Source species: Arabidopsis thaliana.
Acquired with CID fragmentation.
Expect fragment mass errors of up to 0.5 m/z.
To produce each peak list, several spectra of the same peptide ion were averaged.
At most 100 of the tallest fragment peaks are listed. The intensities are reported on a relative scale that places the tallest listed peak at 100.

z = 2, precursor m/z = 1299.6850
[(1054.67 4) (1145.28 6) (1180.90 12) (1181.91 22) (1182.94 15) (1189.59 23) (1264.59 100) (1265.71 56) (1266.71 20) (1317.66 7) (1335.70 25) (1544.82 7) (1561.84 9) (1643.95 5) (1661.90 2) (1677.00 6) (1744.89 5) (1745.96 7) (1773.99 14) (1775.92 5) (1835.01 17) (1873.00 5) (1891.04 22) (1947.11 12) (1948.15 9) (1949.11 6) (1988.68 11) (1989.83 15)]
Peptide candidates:
1. (itraq8)-TFVIASNC(cam)HPQTIDVC(cam)K(itraq8) [fairly high]
Modifications: an iTRAQ 8-plex tag on the N-terminus, carbamidomethylation on C8, carbamidomethylation on C16 and an iTRAQ 8-plex tag on K17 | Molecular formula: C99[13C]14H184N30[15N]2O33S2 | Calculated mass: 2597.3555 Da | Explained intensity: 50%
Assignments: y8 at 1264.59 | y10 at 1561.84 | y14 at 1947.11 | b13 at 1773.99 | y10-NH3 at 1544.82 | y12-H2O at 1744.89 | b9-NH3 at 1317.66 | b12-NH3 at 1643.95 | y8+i at 1265.71 | y14+i at 1948.15